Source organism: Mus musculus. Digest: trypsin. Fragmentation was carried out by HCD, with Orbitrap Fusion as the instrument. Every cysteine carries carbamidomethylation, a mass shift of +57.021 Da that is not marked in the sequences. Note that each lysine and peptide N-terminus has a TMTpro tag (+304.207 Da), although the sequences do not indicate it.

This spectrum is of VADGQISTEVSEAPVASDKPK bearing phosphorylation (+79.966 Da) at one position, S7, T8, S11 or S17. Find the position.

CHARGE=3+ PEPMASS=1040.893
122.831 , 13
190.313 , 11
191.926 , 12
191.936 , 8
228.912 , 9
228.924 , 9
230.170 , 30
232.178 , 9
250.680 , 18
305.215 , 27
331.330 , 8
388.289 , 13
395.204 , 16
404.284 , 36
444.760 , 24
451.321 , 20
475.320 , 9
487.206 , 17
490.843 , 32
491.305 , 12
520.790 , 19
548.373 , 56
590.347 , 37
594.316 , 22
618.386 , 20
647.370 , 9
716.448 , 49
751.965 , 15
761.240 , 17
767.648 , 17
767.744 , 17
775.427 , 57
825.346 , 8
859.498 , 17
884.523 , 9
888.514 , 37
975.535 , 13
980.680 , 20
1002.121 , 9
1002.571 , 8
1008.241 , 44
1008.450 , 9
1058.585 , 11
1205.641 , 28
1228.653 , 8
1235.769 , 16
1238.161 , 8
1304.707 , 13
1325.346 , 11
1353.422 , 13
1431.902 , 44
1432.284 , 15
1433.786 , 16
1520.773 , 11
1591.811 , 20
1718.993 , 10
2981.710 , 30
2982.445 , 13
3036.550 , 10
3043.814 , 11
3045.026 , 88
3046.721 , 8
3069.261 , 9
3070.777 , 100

Answer: S17 (VADGQISTEVSEAPVAS[Phospho]DKPK). Ion(s) b12 at 1520.773 and b13 at 1591.811: match for S17, no match for S11. The observation of b9 at 1205.641, b10 at 1304.707 and b13 at 1591.811 is consistent with S17 and inconsistent with T8. Checked against b9 at 1205.641, b10 at 1304.707 and b13 at 1591.811: S17 fits, no fit for S7.

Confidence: 99%
Fragment matches:
  451.321 y1
  548.373 y2
  980.680 y3
  490.843 y3++
  404.284 b1
  475.320 b2
  590.347 b3
  647.370 b4
  775.427 b5
  888.514 b6
  975.535 b7
  1205.641 b9
  1304.707 b10
  1520.773 b12
  1591.811 b13
  1235.769 y6-H3PO4
  618.386 y6-H3PO4++
  1431.902 y8-H3PO4
  716.448 y8-H3PO4++
  751.965 y9-H3PO4++
  1718.993 y11-H3PO4
  1228.653 y17-H2O++
  1058.585 b8-H2O
  1238.161 b19-H3PO4++
  1008.241 precursor-H3PO4+++
  305.215 tag ion